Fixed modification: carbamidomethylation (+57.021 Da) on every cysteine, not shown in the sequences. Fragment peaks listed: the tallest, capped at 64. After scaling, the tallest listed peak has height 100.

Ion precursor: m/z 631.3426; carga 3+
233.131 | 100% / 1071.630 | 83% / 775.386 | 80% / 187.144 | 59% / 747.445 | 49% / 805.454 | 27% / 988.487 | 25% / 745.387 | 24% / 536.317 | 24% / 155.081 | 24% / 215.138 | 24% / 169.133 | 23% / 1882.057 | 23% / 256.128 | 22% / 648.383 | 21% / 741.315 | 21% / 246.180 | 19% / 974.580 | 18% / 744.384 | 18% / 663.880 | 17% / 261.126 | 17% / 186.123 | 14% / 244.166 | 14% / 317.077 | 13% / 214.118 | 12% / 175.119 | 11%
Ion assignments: 233.131 a2 | 1071.630 y10 | 747.445 y6 | 536.317 y10^2 | 155.081 int. PG | 256.128 int. PGT | 648.383 y5 | 974.580 y9 | 663.880 y13^2 | 261.126 b2 | 175.119 y1
Best hit: M(+15.99)IYAAPGTPGAVVTFKPR [probable, 90%]
Modified residues: oxidation on M1 | Elemental formula: C87H138N22O23S | Monoisotopic mass: 1891.0026 Da | Share of listed intensity explained: 49% | Cleavages seen: 7 of 17 | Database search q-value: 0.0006 | Measured neutral mass: 1891.006 Da

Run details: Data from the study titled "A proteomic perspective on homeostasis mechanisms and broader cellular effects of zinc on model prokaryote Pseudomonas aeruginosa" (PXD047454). The sample derives from Pseudomonas aeruginosa PAO1. Recorded for this sample: material: cells; medium: M9 minimal medium; time: 16 h (mid-log phase). enzyme=trypsin. Instrument = Q Exactive.